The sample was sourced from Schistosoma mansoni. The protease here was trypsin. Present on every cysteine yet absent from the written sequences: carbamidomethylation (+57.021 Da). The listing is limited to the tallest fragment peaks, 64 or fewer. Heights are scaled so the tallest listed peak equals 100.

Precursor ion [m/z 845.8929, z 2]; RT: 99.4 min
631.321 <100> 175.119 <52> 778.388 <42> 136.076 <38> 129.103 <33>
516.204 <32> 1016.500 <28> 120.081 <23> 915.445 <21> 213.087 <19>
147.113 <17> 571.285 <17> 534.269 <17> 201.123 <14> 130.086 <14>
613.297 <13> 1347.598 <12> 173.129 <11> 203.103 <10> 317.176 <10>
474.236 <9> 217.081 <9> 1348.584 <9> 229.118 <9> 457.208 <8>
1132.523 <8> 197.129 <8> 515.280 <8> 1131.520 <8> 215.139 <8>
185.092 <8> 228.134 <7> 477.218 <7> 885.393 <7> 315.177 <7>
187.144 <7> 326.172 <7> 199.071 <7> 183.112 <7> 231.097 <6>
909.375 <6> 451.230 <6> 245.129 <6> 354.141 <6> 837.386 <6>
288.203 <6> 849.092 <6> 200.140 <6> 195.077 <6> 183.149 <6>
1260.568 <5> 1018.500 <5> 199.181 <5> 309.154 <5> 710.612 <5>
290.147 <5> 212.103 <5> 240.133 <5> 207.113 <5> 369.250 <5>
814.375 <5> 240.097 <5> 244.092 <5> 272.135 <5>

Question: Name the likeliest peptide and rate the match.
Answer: ETLSEDTHFPPFDR, 99%

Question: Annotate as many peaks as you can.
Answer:
631.321 y5
175.119 y1
778.388 y6
1016.500 y8
120.081 F immonium
915.445 y7
213.087 b2-H2O
534.269 y4
201.123 internal LS
1347.598 y11
173.129 internal LS-CO
203.103 a2
217.081 internal SE
457.208 b8++
1132.523 y9 isotope
197.129 internal TL-H2O
1131.520 y9
215.139 internal TL
187.144 internal TL-CO
326.172 b3-H2O
199.071 internal SE-H2O
183.112 internal LS-H2O
231.097 b2
245.129 internal FP
354.141 internal DTH
837.386 prec-NH3++
1260.568 y10
290.147 y2
272.135 y2-H2O